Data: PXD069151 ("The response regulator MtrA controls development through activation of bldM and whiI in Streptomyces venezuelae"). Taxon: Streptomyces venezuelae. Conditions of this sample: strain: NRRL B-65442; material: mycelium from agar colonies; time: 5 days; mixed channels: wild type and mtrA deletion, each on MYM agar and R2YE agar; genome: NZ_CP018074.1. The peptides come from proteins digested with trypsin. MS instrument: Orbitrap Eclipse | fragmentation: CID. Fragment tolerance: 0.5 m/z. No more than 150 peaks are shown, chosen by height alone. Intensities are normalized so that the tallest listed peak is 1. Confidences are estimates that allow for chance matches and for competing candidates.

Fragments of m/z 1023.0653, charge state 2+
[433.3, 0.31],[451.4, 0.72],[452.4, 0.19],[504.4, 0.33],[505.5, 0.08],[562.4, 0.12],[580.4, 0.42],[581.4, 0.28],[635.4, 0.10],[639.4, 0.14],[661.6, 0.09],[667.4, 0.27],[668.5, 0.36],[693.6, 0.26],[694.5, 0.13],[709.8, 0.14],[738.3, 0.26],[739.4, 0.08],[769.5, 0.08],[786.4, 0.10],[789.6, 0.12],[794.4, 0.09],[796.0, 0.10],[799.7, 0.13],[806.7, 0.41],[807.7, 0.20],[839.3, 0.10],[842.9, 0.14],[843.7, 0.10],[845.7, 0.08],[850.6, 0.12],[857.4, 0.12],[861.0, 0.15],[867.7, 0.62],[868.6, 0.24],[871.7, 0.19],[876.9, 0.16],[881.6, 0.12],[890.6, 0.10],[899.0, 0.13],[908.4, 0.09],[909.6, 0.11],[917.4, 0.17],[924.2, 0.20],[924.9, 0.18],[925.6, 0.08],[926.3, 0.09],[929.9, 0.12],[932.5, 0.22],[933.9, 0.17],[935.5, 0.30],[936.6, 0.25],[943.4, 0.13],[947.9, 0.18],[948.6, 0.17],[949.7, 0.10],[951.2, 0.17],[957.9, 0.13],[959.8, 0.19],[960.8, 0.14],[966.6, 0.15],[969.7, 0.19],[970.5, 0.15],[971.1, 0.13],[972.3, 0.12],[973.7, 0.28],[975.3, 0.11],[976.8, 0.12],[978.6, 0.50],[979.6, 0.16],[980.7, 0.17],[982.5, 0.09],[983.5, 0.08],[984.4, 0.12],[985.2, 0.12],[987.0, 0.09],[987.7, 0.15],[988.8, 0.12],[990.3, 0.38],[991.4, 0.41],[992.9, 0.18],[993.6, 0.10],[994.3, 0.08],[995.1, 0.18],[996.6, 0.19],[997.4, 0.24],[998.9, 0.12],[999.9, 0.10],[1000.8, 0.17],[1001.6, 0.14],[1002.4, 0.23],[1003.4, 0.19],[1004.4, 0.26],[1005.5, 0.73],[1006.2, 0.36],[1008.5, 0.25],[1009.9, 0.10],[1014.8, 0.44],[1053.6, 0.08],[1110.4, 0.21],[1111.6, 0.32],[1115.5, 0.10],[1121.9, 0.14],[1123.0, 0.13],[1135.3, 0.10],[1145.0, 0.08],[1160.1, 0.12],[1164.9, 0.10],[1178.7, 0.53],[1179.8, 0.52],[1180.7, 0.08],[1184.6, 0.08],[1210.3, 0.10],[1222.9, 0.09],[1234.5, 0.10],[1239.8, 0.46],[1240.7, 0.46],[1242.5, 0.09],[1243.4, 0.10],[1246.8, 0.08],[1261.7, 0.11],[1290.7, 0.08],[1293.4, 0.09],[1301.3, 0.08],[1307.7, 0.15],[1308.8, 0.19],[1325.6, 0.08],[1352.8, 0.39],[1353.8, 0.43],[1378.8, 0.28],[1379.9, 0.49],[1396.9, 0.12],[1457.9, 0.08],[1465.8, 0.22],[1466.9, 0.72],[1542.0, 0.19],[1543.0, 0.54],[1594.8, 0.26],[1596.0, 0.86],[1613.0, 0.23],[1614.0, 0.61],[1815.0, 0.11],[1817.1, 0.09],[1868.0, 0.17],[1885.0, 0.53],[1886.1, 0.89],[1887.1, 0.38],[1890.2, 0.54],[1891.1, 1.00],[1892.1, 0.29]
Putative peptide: [TMTpro]-QAYAEGWELLEK[TMTpro] (confident, 99%)
Chemical formula: C82[13C]14H147N17[15N]4O27
Monoisotopic mass: 2044.1126 Da
Mass error: +1.7 ppm
Matched intensity: 23%
Taxon: Streptomyces venezuelae
Termini: one end was not made by the enzyme
What each peak is: 451.4 -> y1 | 867.7 -> b5 | 1178.7 -> y7 | 1239.8 -> b8 | 580.4 -> y2 | 806.7 -> y4 | 1352.8 -> b9 | 504.4 -> b2 | 433.3 -> b1 | 935.5 -> y5 | 1378.8 -> y9 | 667.4 -> b3 | 693.6 -> y3 | 1594.8 -> b11 | 868.6 -> b5 isotope | 1613.0 -> y11 | 1465.8 -> b10 | 807.7 -> y4 isotope | 1542.0 -> y10 | 452.4 -> y1 isotope | 1307.7 -> y8 | 639.4 -> a3 | 1121.9 -> y6 | 694.5 -> y3 isotope | 789.6 -> y4-NH3 | 850.6 -> b5-NH3 | 505.5 -> b2 isotope